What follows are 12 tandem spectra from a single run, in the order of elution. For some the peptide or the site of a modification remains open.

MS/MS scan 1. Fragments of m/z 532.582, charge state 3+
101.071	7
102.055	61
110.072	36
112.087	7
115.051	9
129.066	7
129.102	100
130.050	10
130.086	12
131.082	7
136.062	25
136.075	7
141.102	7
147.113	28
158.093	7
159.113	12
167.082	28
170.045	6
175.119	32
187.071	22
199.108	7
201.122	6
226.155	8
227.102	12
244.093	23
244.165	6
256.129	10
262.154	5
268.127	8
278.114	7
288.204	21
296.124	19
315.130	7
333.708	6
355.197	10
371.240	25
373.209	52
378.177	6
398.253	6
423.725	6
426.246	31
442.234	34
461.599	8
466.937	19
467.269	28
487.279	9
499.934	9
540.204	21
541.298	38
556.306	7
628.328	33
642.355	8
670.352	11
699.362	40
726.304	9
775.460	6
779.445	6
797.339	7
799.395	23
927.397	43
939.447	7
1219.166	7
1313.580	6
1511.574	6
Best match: KLGAGEGGEASVS[Phospho]PEK
Probability: 99%
Order not fixed by the main ion series: K1-E6, S11-V12, P14-E15
Labelled peaks:
mz,ion
129.102,y1-H2O
102.055,imm E
373.209,y3
699.362,y7-H3PO4
541.298,y5-H3PO4
442.234,y4-H3PO4
628.328,y6-H3PO4
147.113,y1
244.093,GEG internal
799.395,b9
540.204,y4
130.086,y1-NH3
670.352,b8
355.197,y3-H2O
726.304,y6
642.355,a8
315.130,GAGE internal
141.102,b3-H2O(2+)
797.339,y7
556.306,b6
939.447,b11-H2O

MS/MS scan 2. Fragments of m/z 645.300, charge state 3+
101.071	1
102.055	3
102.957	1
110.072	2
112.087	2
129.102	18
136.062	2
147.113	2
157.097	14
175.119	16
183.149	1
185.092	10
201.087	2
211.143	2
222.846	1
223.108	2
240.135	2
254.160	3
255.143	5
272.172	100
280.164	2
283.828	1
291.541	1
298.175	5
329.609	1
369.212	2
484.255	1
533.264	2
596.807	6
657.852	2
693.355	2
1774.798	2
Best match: SPLAM[Oxidation]SHASGVKTS[Phospho]PDPR
Probability: 60%
Competing matches: SPLAM[Oxidation]SHASGVKT[Phospho]SPDPR - 10%; SPLAM[Oxidation]SHAS[Phospho]GVKTSPDPR - 10%; SPLAM[Oxidation]S[Phospho]HASGVKTSPDPR - 10%
These differ only in where the modification sits.
Labelled peaks (top candidate):
mz,ion
272.172,y2
175.119,y1
157.097,a2
185.092,b2
298.175,b3
255.143,y2-NH3
254.160,y2-H2O
280.164,b3-H2O
112.087,imm R-NH3
110.072,imm H
369.212,b4
211.143,PL internal
484.255,y4
183.149,PL-CO internal

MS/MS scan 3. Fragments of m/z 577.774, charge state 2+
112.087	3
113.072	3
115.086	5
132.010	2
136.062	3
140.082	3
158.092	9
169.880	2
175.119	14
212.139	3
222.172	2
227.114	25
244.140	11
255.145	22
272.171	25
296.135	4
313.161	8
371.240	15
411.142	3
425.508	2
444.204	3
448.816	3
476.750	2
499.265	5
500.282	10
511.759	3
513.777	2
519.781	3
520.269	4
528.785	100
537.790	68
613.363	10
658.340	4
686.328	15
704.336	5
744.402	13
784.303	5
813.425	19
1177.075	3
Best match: SRS[Phospho]MLEVPR
Probability: 99%
Order not fixed by the main ion series: S1-R2
Labelled peaks:
mz,ion
528.785,parent-H3PO4(2+)
272.171,y2
227.114,b2-NH3
255.145,y2-NH3
813.425,y7-H3PO4
686.328,b6-H3PO4
371.240,y3
175.119,y1
744.402,y6
244.140,b2
613.363,y5
500.282,y4
158.092,y1-NH3
313.161,b3-H3PO4
784.303,b6
444.204,b4-H3PO4
411.142,b3
112.087,imm R-NH3

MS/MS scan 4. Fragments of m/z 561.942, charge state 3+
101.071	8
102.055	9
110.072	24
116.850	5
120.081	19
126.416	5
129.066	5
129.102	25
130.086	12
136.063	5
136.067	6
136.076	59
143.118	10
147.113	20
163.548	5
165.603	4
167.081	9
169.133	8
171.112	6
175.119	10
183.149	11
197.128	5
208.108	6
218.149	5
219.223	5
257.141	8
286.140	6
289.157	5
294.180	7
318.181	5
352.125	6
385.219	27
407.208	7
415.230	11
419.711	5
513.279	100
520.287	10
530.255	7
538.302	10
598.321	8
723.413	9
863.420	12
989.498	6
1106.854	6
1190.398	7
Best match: RVEQPLYGLDGS[Phospho]AAK
Probability: 98%
Order not fixed by the main ion series: R1-E3, P5-L6, Y7-A13
Labelled peaks:
mz,ion
513.279,b4
136.076,imm Y
385.219,b3
129.102,y1-H2O
147.113,y1
120.081,b2-NH3(2+)
863.420,y9-H3PO4
130.086,y1-NH3
415.230,y5-H3PO4
143.118,GL-CO internal
723.413,b6
102.055,imm E
101.071,imm Q
257.141,b4(2+)
530.255,y6-H3PO4
171.112,GL internal
286.140,GLD internal
218.149,y2

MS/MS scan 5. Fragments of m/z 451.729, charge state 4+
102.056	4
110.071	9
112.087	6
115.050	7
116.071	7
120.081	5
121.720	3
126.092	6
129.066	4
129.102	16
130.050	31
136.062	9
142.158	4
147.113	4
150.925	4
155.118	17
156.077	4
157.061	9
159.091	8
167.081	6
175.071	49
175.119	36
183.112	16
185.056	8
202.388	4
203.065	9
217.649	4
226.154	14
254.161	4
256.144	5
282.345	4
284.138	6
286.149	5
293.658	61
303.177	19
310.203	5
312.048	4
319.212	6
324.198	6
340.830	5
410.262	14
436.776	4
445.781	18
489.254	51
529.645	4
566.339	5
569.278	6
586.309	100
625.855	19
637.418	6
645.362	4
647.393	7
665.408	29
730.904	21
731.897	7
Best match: DSAS[Phospho]LPRKPSVPWQR
Probability: 65%
Competing matches: DS[Phospho]ASLPRKPSVPWQR - 20%
These differ only in where the modification sits.
Labelled peaks (top candidate):
mz,ion
586.309,y4
293.658,y4(2+)
489.254,y3
175.071,a2
175.119,y1
665.408,PRKPSV internal
303.177,y2
625.855,y10(2+)
226.154,KP internal
203.065,b2
159.091,imm W
185.056,b2-H2O
284.138,PW internal
569.278,y4-NH3
112.087,imm R-NH3
286.149,y2-NH3
256.144,PW-CO internal
566.339,PRKPS internal
254.161,PR internal

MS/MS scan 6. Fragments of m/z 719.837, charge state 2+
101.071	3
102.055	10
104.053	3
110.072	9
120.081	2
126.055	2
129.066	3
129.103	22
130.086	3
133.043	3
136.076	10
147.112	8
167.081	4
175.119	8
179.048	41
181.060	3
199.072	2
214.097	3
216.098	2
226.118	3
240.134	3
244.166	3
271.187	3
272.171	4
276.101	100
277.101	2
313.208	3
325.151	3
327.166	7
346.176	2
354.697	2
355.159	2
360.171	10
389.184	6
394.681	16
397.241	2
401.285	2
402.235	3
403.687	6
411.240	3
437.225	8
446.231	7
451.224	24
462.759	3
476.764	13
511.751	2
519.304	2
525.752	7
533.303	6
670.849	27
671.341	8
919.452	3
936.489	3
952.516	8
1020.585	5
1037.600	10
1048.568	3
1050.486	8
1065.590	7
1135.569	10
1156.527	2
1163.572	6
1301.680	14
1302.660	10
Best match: RRPS[Phospho]AASLMLPC[Carbamidomethyl]
Probability: 65%
Competing matches: RRPSAAS[Phospho]LMLPC[Carbamidomethyl] - 35%
These differ only in where the modification sits.
Labelled peaks (top candidate):
mz,ion
276.101,y2
179.048,y1
670.849,parent-H3PO4(2+)
451.224,b8-H2O(2+)
394.681,b7-H2O(2+)
476.764,b9-H3PO4(2+)
360.171,b6(2+)
1050.486,b9
952.516,b9-H3PO4
525.752,b9(2+)
1065.590,b10-H3PO4
389.184,y3
1163.572,b10
403.687,b7(2+)
533.303,b10-H3PO4(2+)
104.053,imm M
313.208,b2
411.240,b8-H3PO4(2+)
133.043,imm C(cam)
919.452,b8
354.697,b7-H3PO4(2+)

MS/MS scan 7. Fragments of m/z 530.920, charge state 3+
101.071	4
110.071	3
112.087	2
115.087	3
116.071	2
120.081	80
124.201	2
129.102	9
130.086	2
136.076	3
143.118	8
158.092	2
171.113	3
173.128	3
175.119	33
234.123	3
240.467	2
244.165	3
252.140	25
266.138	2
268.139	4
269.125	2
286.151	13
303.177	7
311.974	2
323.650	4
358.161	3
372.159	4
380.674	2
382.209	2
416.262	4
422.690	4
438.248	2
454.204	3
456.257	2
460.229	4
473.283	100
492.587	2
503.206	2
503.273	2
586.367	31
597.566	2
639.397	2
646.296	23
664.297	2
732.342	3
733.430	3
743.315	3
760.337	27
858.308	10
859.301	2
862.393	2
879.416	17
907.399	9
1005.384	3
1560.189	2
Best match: RSFS[Phospho]ADNFIGIQR
Probability: 65%
Competing matches: RS[Phospho]FSADNFIGIQR - 35%
These differ only in where the modification sits.
Labelled peaks (top candidate):
mz,ion
473.283,y4
120.081,imm F
175.119,y1
586.367,y5
760.337,b7-H3PO4
646.296,b6-H3PO4
286.151,y2-NH3
858.308,b7
907.399,b8-H3PO4
143.118,IG-CO internal
303.177,y2
416.262,y3
460.229,b4-H3PO4
101.071,imm Q
323.650,b6-H3PO4(2+)
1005.384,b8
171.113,IG internal
733.430,y6
454.204,b8-H3PO4(2+)
158.092,y1-NH3
112.087,imm R-NH3
456.257,y4-NH3
266.138,b5-H3PO4(2+)
380.674,b7-H3PO4(2+)

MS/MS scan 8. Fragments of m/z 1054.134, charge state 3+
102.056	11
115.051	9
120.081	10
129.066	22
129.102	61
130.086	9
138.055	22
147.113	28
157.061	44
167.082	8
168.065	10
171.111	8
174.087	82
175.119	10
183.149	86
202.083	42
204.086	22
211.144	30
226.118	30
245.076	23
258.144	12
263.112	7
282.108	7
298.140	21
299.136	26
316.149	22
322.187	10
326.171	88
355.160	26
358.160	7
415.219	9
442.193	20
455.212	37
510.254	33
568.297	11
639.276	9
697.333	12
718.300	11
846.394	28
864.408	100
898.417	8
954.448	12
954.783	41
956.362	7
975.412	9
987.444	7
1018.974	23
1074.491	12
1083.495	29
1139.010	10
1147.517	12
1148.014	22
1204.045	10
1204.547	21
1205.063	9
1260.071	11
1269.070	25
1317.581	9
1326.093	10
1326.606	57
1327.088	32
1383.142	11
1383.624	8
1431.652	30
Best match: NSPLDELEEGEIRSDSETS[Phospho]KPQESFEK
Probability: 35%
Competing matches: NSPLDELEEGEIRSDS[Phospho]ETSKPQESFEK - 20%; NSPLDELEEGEIRS[Phospho]DSETSKPQESFEK - 20%; NSPLDELEEGEIRSDSET[Phospho]SKPQESFEK - 15%
These differ only in where the modification sits.
Labelled peaks (top candidate):
mz,ion
864.408,y7
326.171,PLD internal
174.087,a2
129.102,y1-H2O
1326.606,b12
202.083,b2
455.212,PLDE internal
510.254,y4
1431.652,y24(2+)
846.394,y7-H2O
147.113,y1
299.136,b3
355.160,PQE internal
1148.014,y20-H3PO4(2+) M+1
442.193,PQES internal
1147.517,y20-H3PO4(2+)
258.144,y2-H2O
102.056,imm E
568.297,PLDEL internal
718.300,PQESFE internal
1326.093,b23(2+)
120.081,imm F
1317.581,y22(2+)
130.086,y1-NH3
898.417,b8
358.160,LDE internal
282.108,b3-NH3

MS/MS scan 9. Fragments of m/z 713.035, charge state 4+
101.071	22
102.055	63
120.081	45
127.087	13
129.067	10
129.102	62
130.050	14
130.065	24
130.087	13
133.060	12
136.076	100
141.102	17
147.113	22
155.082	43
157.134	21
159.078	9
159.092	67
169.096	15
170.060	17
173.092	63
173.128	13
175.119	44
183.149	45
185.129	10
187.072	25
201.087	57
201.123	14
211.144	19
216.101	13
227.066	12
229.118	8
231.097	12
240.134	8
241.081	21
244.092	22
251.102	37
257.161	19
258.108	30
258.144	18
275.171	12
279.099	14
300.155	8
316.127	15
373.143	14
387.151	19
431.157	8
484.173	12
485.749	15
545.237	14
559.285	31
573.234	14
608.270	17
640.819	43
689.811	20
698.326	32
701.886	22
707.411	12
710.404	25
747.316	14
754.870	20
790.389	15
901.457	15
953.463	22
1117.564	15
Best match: AEGEWEDQEALDYFS[Phospho]DKES[Phospho]GKQK
Probability: 75%
Competing matches: AEGEWEDQEALDY[Phospho]FS[Phospho]DKESGKQK - 10%; AEGEWEDQEALDY[Phospho]FSDKES[Phospho]GKQK - 5%
These differ only in where the modification sits.
Labelled peaks (top candidate):
mz,ion
136.076,imm Y
159.092,imm W
173.092,a2
102.055,imm E
129.102,y1-H2O
201.087,b2
120.081,imm F
258.108,b3
147.113,y1
101.071,imm Q
689.811,y11-H3PO4(2+)
387.151,b4
257.161,y2-H2O
258.144,y2-NH3
608.270,y10-H3PO4(2+)
573.234,b5
747.316,y12-H3PO4(2+)
545.237,a5
130.087,y1-NH3
275.171,y2
431.157,WED internal
300.155,ALD internal

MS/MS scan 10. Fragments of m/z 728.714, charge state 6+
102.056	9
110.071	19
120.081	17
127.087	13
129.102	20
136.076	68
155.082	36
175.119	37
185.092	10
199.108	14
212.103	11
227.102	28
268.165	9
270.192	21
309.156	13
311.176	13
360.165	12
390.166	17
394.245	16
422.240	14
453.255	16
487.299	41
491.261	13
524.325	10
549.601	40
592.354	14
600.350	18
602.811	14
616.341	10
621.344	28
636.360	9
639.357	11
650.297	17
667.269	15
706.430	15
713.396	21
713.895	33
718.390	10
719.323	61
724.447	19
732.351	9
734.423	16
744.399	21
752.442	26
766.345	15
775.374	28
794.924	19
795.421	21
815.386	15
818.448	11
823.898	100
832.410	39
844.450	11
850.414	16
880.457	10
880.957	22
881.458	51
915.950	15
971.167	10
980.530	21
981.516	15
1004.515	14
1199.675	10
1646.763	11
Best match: RLS[Phospho]NVSLPGPGLSVPRPLQPEYVALPSEESHVHQEPSKR
Probability: 90%
Order not fixed by the main ion series: R1-L2, S3-V5, S6-L7, P8-V23, A24-L25, S27-E29, S30-H31, P36-K38
Labelled peaks:
mz,ion
823.898,y14(2+)
136.076,imm Y
719.323,b6-H2O
881.458,y7
487.299,y4
549.601,y14(3+)
832.410,b7-H2O
175.119,y1
155.082,PG internal
775.374,y13(2+)
227.102,PE internal
752.442,b7-H3PO4
980.530,y8
270.192,b2
744.399,y6
110.071,imm H
390.166,PEY internal
650.297,b5
453.255,b4-H3PO4
850.414,b7
915.950,y16(2+)
815.386,y14-NH3(2+)
667.269,PSEESH internal
592.354,PRPLQ internal
602.811,y10(2+)
199.108,PE-CO internal
422.240,PGPGL internal
127.087,b2-NH3(2+)
309.156,PGPG internal
360.165,b6-H2O(2+)
639.357,b6-H3PO4
212.103,GPG internal
185.092,PS internal
616.341,y5
268.165,LPG internal
102.056,imm E

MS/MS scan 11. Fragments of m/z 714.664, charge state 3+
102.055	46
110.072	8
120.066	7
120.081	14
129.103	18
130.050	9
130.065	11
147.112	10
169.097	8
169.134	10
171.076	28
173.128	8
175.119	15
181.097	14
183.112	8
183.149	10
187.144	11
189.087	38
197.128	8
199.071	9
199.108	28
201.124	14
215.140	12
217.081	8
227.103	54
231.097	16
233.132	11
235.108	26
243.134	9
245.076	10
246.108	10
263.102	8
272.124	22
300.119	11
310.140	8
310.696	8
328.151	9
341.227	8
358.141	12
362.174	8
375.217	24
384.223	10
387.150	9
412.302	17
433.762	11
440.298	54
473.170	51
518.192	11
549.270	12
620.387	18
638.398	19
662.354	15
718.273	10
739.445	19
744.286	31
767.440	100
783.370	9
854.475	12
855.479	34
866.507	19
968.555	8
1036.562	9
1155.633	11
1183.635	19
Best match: RLAVPTEVSTEVPEMDTST[Phospho]
Probability: 40%
Competing matches: RLAVPTEVSTEVPEMDTS[Phospho]T - 40%; RLAVPTEVSTEVPEMDT[Phospho]ST - 10%
These differ only in where the modification sits.
Labelled peaks (top candidate):
mz,ion
767.440,b7
440.298,b4
473.170,PEMD internal
102.055,y1-H3PO4
189.087,y2-H3PO4
375.217,b7-H2O(2+)
1183.635,b11
638.398,b6
866.507,b8
739.445,a7
620.387,b6-H2O
412.302,a4
358.141,PEM internal
433.762,b8(2+)
1155.633,a11
384.223,b7(2+)
328.151,PTE internal
310.140,PTE-H2O internal
310.696,b6-H2O(2+)
341.227,b3

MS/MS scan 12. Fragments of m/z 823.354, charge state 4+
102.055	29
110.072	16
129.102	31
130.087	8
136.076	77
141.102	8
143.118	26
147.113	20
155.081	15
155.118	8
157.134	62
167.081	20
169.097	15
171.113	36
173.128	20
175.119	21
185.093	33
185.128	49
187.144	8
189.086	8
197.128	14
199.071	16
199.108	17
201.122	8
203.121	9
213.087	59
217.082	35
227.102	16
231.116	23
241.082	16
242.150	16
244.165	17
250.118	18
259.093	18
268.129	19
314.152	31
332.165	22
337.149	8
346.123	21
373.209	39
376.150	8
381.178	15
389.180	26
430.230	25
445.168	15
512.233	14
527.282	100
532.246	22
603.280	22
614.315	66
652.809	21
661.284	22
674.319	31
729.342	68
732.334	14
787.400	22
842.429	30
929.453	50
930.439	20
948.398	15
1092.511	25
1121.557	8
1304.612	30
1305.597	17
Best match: ALSEEMADTLEEGSAS[Phospho]PTSPDYSLDSPGPEK
Probability: 45%
Competing matches: ALSEEMADTLEEGSASPTS[Phospho]PDYSLDSPGPEK - 25%; ALSEEMADTLEEGS[Phospho]ASPTSPDYSLDSPGPEK - 15%
These differ only in where the modification sits.
Labelled peaks (top candidate):
mz,ion
527.282,y5
136.076,imm Y
729.342,y7
614.315,y6
157.134,a2
213.087,PD internal
929.453,y9
185.128,b2
373.209,y3
171.113,PT-CO internal
217.082,SE internal
185.093,SP internal
129.102,y1-H2O
1304.612,y12
842.429,y8
102.055,imm E
1092.511,y10
430.230,y4
661.284,b6
346.123,SEE internal
652.809,y12(2+)
173.128,LS-CO internal
167.081,SP-H2O internal
147.113,y1
259.093,EE internal
199.108,PT internal
244.165,a3
227.102,PE internal
199.071,SE-H2O internal
241.082,EE-H2O internal
948.398,b9
381.178,PGPE internal
155.081,PG internal
512.233,b5-H2O
732.334,b7
376.150,PDY internal
189.086,TS internal
130.087,y1-NH3
201.122,LS internal

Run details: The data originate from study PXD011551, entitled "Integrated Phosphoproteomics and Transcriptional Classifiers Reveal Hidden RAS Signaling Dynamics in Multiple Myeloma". Sample organism: Homo sapiens. The sample: health: multiple myeloma; strain: MM.1S; extract: phosphopeptide enrichment (Fe3+-IMAC). Proteolysis: trypsin. Instrument: Q Exactive Plus (fragmentation by HCD).